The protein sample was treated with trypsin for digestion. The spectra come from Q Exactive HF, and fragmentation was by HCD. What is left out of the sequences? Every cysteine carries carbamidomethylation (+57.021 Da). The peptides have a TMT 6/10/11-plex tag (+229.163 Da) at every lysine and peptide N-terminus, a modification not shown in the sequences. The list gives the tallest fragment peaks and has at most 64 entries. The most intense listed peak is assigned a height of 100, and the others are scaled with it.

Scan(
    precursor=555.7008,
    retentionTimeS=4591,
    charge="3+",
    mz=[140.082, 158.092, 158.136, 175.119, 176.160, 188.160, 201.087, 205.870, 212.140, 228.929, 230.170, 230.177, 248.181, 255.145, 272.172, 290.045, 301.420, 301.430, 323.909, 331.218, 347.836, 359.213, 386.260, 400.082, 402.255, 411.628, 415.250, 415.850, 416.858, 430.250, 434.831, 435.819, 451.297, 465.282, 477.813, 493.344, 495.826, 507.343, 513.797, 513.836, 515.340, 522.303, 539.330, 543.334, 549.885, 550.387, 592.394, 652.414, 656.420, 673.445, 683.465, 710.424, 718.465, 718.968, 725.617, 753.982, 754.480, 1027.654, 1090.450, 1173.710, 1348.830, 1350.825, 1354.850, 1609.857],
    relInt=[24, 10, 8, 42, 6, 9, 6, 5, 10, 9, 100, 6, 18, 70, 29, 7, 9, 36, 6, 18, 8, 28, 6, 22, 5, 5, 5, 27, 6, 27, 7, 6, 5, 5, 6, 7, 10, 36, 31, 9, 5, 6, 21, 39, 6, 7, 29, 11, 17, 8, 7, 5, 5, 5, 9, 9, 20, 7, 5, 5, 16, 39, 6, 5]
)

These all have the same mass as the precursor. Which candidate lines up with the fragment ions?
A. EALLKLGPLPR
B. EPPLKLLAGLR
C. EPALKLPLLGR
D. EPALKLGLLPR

Best fit: A
Matches among the b and y ions: 10 for A, 2 for B, 2 for C and 3 for D.

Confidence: near certain
Fragment annotation: whole tag 230.170; y2-NH3 255.145; y1 175.119; b3 543.334; b5^2 507.343; b7^2 592.394; y2 272.172; b1 359.213; b2 430.250; y5 539.330; a1 331.218; b4 656.420; y6 652.414; y1-NH3 158.092; y5-NH3 522.303; y4-NH3 465.282; a3 515.340; a2 402.255